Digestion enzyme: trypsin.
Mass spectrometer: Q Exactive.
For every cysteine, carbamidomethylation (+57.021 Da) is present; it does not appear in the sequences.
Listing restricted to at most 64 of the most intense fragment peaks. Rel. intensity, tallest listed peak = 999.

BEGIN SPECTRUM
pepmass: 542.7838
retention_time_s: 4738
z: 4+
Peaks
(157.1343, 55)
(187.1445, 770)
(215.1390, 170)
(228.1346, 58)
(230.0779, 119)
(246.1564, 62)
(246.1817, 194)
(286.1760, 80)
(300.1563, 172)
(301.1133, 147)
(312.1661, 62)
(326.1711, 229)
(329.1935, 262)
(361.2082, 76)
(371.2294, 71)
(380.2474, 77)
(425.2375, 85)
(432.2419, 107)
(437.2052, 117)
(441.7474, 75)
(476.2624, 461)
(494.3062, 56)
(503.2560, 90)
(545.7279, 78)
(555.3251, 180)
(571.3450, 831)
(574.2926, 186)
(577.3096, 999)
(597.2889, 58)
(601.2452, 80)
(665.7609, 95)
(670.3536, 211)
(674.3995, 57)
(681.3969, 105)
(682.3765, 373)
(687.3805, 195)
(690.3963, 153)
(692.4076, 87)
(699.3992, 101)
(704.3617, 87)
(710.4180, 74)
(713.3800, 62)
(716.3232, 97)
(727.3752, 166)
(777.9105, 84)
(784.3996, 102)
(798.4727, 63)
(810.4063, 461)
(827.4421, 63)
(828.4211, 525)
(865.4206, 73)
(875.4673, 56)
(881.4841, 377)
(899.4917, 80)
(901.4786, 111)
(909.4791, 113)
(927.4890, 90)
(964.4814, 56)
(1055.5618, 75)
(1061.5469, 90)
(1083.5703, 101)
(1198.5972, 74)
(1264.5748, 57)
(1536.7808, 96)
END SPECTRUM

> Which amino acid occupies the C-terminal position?
That is arginine (R).

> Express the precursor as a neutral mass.
Result 2167.106 Da; calc: (m/z − 1.00728) × 4.

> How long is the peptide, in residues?
20 residues in total.

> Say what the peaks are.
| m/z | ion |
|---|---|
| 329.1935 | y3 +GPR |
| 476.2624 | y4 +F |
| 577.3096 | y5 +T |
| 690.3963 | y6 +L |
| 875.4673 | y8 +NA |
| 1061.5469 | y10 +AD |
| 1198.5972 | y11 +H |
| 713.3800 | y13^2+ +VK |
| 777.9105 | y14^2+ +E |
| 827.4421 | y15^2+ +V |
| 215.1390 | b2 +TL |
| 312.1661 | y3-17 |
| 1536.7808 | y14-18 |
| 597.2889 | b6-17 |
| 187.1445 | a2 |
| 286.1760 | int ALT |
| 300.1563 | int AVE |
| 301.1133 | int NDA |

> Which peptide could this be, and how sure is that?
TLNDAVEVKHADNALTFGPR (0.99)